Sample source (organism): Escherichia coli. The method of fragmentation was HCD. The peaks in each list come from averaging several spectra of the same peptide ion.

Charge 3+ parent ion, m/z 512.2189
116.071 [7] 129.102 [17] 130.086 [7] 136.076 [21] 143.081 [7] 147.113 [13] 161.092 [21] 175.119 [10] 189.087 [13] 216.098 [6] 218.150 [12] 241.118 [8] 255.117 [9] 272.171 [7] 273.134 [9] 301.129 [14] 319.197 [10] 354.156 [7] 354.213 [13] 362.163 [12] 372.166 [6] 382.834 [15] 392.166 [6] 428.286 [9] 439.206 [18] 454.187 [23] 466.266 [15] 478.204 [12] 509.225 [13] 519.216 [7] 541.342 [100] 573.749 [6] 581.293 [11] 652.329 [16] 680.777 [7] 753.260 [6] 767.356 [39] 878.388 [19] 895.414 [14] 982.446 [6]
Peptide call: QDKT(ph)SQDADFTAK, probable; alternatively QDKTS(ph)QDADFTAK, outside chance
Positional isomers that this scan does not fully resolve.
Modified residues: phosphorylation on T4; Source protein: Sec-independent protein translocase protein TatA (tatA, P69428); Species: Escherichia coli; Order not shown by the fragments: Q1-T4
What each peak is, taking the likeliest candidate: 147.113 is y1, 218.150 is y2, 319.197 is y3, 466.266 is y4, 581.293 is y5, 652.329 is y6, 767.356 is y7, 895.414 is y8, 982.446 is y9, 129.102 is y1-H2O, 130.086 is y1-NH3, 878.388 is y8-NH3, 439.206 is y8-H2O^2, 216.098 is a2